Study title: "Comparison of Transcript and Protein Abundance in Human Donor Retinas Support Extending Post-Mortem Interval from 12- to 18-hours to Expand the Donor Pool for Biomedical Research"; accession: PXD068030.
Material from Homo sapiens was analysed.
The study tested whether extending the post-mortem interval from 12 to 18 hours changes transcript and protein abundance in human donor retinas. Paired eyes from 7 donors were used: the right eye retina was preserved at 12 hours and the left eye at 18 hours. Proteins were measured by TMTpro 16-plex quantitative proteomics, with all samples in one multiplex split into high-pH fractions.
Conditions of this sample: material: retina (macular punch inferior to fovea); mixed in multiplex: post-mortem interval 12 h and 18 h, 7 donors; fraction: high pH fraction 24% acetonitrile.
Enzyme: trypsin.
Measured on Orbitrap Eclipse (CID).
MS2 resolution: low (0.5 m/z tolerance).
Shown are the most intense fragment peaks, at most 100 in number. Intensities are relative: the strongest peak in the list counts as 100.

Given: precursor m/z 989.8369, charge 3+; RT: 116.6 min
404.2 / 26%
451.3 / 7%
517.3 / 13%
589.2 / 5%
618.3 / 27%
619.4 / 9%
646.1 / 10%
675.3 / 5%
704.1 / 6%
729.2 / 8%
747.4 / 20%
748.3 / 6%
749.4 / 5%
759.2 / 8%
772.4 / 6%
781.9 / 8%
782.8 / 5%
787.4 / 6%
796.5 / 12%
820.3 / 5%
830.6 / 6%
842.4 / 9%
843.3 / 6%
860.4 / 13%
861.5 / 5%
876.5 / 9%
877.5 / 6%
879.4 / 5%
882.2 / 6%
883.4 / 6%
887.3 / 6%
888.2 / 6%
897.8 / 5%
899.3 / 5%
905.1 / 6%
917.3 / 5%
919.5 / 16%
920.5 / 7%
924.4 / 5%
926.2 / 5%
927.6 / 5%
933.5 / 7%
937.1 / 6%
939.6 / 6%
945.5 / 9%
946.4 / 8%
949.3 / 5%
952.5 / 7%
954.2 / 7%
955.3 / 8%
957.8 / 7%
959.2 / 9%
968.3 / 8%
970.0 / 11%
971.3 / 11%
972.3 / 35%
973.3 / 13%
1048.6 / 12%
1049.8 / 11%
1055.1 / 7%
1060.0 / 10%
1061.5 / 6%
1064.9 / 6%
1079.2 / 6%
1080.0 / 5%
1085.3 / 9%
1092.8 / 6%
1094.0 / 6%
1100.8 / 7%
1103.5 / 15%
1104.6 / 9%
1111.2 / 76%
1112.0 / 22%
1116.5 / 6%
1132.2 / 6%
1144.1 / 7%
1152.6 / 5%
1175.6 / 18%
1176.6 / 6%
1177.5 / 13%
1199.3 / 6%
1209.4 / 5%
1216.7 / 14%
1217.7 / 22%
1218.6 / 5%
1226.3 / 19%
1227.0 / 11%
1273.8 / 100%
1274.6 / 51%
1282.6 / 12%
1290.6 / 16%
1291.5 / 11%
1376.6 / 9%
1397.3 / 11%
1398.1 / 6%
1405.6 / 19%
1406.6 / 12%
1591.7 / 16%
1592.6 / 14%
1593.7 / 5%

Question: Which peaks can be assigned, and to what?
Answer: 404.2 [y3 +QTR], 517.3 [y4 +L], 618.3 [y5 +T], 747.4 [y6 +E], 860.4 [y7 +L], 1103.5 [y9 +DQ], 1216.7 [y10 +L], 1376.6 [y11 +C[+57.0215]], 781.9 [y12++ +W], 1132.2 [y18++], 919.5 [b6], 1048.6 [b7 +E], 1177.5 [b8 +E], 1290.6 [b9 +L], 1405.6 [b10 +D], 1591.7 [b11 +W], 796.5 [b11++], 876.5 [b12++ +C[+57.0215]], 1111.2 [b16++], 1175.6 [b17++ +E], 1226.3 [b18++ +T], 1282.6 [b19++ +L], 1397.3 [b21++ +QT], 842.4 [y7-H2O], 787.4 [b11-H2O++], 1273.8 [b19-H2O++], 619.4 [y5 M+1], 748.3 [y6 M+1], 843.3 [y7-H2O M+1], 861.5 [y7 M+1], 920.5 [b6 M+1], 1104.6 [y9 M+1], 1291.5 [b9 M+1], 1406.6 [b10 M+1], 1592.6 [b11 M+1]

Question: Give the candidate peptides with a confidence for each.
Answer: {"[+304.2071]-LASETLEELDWC[+57.0215]LDQLETLQTR": 0.99}

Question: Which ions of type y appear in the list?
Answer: y3, y4, y5, y6, y7, y9, y10, y11, y12 and y18.